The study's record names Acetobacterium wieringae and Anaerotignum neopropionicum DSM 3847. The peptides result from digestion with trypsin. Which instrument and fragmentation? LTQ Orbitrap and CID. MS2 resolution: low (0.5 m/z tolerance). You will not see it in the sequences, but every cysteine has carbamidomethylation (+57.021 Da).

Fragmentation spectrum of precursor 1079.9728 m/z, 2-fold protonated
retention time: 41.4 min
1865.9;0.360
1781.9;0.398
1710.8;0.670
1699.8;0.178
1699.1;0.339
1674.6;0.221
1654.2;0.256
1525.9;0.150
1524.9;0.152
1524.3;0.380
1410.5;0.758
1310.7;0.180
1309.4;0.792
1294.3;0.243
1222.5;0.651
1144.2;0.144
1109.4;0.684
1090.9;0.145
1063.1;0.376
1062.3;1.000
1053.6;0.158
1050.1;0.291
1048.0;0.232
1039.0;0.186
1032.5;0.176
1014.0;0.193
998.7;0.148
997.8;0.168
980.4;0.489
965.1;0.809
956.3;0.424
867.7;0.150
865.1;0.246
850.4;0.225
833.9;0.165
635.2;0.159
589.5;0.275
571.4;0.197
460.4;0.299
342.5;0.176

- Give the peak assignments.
  965.1 = y17(2+); 1309.4 = y11; 1410.5 = y12; 1109.4 = y9; 1710.8 = y15; 1222.5 = y10; 980.4 = y8; 1781.9 = y16; 1524.3 = y13; 460.4 = y4; 1050.1 = b10; 589.5 = y5; 865.1 = y7; 1294.3 = b12; 850.4 = b8; 571.4 = y5-H2O; 1032.5 = b10-H2O; 635.2 = b6

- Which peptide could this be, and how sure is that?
  TEM[Oxidation]AGENTSLEDEFEALEK
Conf.: secure, 99%

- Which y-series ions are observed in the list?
  y4, y5, y7, y8, y9, y10, y11, y12, y13, y15, y16 and y17.

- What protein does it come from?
  Phage shock protein A (pspA_2, A0A1F2PGN6, Acetobacterium wieringae), residues 186 to 204.

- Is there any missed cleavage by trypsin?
  Missed cleavages: none.